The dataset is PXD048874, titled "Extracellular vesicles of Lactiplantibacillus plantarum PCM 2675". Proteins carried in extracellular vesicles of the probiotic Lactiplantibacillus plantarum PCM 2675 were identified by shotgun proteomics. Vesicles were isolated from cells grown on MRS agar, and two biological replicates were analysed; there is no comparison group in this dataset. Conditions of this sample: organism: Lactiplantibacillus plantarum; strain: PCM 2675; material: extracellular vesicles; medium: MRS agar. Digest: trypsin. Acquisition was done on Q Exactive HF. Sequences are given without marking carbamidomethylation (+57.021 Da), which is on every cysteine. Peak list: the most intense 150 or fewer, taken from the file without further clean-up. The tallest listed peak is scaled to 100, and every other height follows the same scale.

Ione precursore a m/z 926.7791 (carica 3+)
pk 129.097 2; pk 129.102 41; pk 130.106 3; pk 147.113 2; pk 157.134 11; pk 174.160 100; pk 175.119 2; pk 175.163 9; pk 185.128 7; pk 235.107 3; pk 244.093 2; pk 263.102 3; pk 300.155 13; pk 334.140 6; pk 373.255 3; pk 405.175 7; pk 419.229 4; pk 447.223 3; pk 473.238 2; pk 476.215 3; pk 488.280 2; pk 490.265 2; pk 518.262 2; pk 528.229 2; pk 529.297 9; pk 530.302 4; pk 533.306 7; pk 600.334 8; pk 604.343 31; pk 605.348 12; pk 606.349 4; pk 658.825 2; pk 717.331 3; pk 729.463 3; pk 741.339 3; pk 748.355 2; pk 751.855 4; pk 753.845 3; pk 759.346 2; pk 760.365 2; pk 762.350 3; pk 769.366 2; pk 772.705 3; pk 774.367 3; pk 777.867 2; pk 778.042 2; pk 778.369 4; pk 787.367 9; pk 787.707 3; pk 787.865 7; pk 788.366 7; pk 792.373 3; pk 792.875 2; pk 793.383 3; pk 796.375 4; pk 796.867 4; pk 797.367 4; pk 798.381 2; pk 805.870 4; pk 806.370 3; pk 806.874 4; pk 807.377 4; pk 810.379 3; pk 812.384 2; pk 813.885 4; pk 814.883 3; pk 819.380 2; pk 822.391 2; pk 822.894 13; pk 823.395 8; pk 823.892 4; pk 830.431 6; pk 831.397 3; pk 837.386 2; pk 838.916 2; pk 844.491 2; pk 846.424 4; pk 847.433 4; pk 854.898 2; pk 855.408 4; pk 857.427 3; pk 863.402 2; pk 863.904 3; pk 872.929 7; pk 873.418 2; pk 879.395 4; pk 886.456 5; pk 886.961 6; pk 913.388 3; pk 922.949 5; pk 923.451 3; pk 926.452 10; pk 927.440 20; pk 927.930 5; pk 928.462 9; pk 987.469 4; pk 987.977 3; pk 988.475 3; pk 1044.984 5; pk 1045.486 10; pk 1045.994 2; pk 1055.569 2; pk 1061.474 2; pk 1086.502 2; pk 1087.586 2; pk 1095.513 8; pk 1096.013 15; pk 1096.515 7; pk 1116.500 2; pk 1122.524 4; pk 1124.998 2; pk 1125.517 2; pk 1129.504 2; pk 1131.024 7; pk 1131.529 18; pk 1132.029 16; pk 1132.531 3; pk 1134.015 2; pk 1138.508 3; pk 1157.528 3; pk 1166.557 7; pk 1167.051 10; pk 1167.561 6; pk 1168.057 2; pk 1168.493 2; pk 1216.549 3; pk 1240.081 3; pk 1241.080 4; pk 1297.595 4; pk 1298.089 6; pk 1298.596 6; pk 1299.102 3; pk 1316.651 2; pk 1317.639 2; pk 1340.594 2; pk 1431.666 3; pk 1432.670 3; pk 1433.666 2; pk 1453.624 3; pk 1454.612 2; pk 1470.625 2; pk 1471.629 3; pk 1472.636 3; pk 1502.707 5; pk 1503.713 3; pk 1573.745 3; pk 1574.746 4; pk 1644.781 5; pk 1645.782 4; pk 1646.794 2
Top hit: AIDFAATDETVAAADNDQDDKLDVVR
Certainty: 90%
PTMs: none
Bonds covered: 19 of 25
Measured neutral mass: 2777.315 Da
Residues the ladder does not order: A1-I2, T10-V11, N16-D17, Q18-D19, K21-L22
Peak assignments: 175.119 y1; 373.255 y3; 488.280 y4; 729.463 y6; 844.491 y7; 1087.586 y9; 1316.651 y11; 658.825 y11(2+); 1431.666 y12; 1502.707 y13; 751.855 y13(2+); 1573.745 y14; 787.367 y14(2+); 1644.781 y15; 822.894 y15(2+); 922.949 y17(2+); 987.469 y18(2+); 1044.984 y19(2+); 1095.513 y20(2+); 1131.024 y21(2+); 1166.557 y22(2+); 1240.081 y23(2+); 1297.595 y24(2+); 185.128 b2; 300.155 b3; 447.223 b4; 518.262 b5; 778.369 y14-H2O(2+); 813.885 y15-H2O(2+); 863.904 y16-NH3(2+); 1086.502 y20-H2O(2+); 1122.524 y21-NH3(2+); 1157.528 y22-H2O(2+); 157.134 a2; 419.229 a4; 490.265 a5; 334.140 internal DFA; 405.175 internal DFAA; 787.865 y14(2+) M+1; 788.366 y14(2+) M+2; 823.395 y15(2+) M+1; 823.892 y15(2+) M+2; 923.451 y17(2+) M+1; 987.977 y18(2+) M+1; 988.475 y18(2+) M+2; 1045.486 y19(2+) M+1; 1045.994 y19(2+) M+2; 1096.013 y20(2+) M+1; 1096.515 y20(2+) M+2; 1131.529 y21(2+) M+1; 1132.029 y21(2+) M+2; 1132.531 y21(2+) M+3; 1167.051 y22(2+) M+1; 1167.561 y22(2+) M+2; 1168.057 y22(2+) M+3; 1298.089 y24(2+) M+1; 1298.596 y24(2+) M+2; 1299.102 y24(2+) M+3; 1432.670 y12 M+1; 1433.666 y12 M+2; 1503.713 y13 M+1; 1574.746 y14 M+1; 1645.782 y15 M+1; 1646.794 y15 M+2